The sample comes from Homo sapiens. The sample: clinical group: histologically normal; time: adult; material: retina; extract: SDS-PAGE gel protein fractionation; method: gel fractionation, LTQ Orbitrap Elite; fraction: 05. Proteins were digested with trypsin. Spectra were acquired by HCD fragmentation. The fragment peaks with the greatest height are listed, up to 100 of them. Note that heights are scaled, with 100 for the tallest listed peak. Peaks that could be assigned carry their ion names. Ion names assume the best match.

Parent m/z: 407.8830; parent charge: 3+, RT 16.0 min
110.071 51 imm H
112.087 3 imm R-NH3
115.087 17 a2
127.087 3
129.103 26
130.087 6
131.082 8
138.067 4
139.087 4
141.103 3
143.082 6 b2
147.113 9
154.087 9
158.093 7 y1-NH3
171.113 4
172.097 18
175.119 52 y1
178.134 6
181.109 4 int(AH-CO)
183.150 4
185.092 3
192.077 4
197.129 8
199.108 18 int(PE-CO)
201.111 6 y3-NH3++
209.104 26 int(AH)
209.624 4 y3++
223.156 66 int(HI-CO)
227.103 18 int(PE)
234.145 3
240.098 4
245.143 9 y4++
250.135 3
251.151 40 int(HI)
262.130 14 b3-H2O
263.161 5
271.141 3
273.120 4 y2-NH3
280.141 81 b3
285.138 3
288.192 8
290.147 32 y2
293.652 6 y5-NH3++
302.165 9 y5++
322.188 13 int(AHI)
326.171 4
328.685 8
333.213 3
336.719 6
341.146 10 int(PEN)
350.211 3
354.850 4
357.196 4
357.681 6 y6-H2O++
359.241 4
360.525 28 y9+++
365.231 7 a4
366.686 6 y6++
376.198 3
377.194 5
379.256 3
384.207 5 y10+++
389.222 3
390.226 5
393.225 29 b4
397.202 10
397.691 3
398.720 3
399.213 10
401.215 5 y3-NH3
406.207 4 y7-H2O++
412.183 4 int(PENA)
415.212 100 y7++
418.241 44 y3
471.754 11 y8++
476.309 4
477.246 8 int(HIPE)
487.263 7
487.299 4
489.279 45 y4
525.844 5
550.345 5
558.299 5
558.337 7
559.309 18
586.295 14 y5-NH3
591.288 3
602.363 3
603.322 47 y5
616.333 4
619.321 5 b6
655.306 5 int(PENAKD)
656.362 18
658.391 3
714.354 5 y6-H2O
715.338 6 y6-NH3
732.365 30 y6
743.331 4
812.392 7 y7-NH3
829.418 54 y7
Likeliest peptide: AAHIPENAKDR (confidence 99%)
Precursor mass error: +0.8 ppm
Matched intensity: 75%
Protein: Retinol-binding protein 3 (RBP3, P10745)
Protein's organism: Homo sapiens
Order not fixed by the main ion series: none